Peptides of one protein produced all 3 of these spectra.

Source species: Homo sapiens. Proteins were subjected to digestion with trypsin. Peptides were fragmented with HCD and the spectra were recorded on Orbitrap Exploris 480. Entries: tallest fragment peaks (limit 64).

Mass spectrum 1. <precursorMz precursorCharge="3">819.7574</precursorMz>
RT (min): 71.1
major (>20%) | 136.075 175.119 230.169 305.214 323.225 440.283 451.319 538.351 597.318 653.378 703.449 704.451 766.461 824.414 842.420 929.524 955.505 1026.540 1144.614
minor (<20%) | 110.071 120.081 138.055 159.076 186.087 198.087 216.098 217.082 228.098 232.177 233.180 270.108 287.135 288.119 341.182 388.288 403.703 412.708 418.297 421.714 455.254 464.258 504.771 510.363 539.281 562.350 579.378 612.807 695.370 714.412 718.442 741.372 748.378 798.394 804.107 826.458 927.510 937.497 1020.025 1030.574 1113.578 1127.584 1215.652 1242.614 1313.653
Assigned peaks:
451.319: y1 +K[+304.2071]
538.351: y2 +S
653.378: y3 +N[+0.9840]
766.461: y4 +L
929.524: y5 +Y
1030.574: y6 +T
1144.614: y7 +N
1215.652: y8 +A
597.318: b2 +[+304.2071]-EY
741.372: b4 +SG
842.420: b5 +T
955.505: b6 +I
1026.540: b7 +A
1113.578: b8 +S
1242.614: b9 +E
1313.653: b10 +A
1127.584: y7-NH3
824.414: b5-H2O
937.497: b6-H2O
927.510: a6
159.076: internal GT
186.087: internal AN
198.087: internal NT-H2O
216.098: internal NT
217.082: internal SE
270.108: internal ASE-H2O
287.135: internal ANT
288.119: internal ASE
136.075: Y immonium
305.214: whole tag
Best candidate: [+304.2071]-EYSGTIASEANTYLN[+0.9840]SK[+304.2071]
Conf.: 99%
Other contenders: none found

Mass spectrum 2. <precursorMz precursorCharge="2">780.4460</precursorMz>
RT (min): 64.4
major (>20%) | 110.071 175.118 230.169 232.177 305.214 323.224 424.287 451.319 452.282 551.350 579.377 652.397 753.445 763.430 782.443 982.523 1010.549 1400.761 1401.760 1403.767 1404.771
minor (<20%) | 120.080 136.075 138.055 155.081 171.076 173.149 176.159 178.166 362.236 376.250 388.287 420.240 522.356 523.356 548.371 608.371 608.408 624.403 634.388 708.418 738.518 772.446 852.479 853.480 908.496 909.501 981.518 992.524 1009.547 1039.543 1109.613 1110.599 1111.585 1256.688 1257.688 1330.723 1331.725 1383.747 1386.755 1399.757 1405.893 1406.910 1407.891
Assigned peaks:
451.319: y1 +K[+304.2071]
522.356: y2 +A
579.377: y3 +G
708.418: y4 +E
908.496: y6 +Q[+0.9840]A
1009.547: y7 +T
452.282: b1 +[+304.2071]-F
551.350: b2 +V
652.397: b3 +T
852.479: b5 +Q[+0.9840]A
981.518: b6 +E
992.524: y7-NH3
634.388: b3-H2O
763.430: b4-H2O
424.287: a1
523.356: a2
624.403: a3
120.080: F immonium
305.214: whole tag
Best candidate: [+304.2071]-FVTQ[+0.9840]AEGAK[+304.2071]
Conf.: 98%
Other contenders: none found

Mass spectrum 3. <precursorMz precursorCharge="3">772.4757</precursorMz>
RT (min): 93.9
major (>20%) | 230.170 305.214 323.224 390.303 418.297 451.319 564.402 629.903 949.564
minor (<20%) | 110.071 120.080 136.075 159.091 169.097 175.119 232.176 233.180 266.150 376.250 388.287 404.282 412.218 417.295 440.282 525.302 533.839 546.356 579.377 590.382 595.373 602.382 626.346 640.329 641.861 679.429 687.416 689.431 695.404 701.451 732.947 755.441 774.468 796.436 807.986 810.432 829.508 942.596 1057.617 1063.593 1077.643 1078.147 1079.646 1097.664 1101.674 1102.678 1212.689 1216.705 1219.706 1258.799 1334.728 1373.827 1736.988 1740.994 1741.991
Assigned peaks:
451.319: y1 +K[+304.2071]
564.402: y2 +L
679.429: y3 +D
1258.799: y5 +FK[+304.2071]
629.903: y5++
1373.827: y6 +N[+0.9840]
687.416: y6++
807.986: y8++ +QI
949.564: y11++ +PSV
418.297: b1 +[+304.2071]-I
602.382: b3 +PS
701.451: b4 +V
829.508: b5 +Q
942.596: b6 +I
1057.617: b7 +N[+0.9840]
390.303: a1
412.218: internal PSVQ
525.302: internal PSVQI
640.329: internal PSVQIN[+0.9840]
695.404: internal N[+0.9840]FK[+304.2071]
810.432: internal N[+0.9840]FK[+304.2071]D
120.080: F immonium
305.214: whole tag
Best candidate: [+304.2071]-IPSVQIN[+0.9840]FK[+304.2071]DLK[+304.2071]
Conf.: 99%
Other contenders: none found

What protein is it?
Apolipoprotein B-100 (APOB, P04114).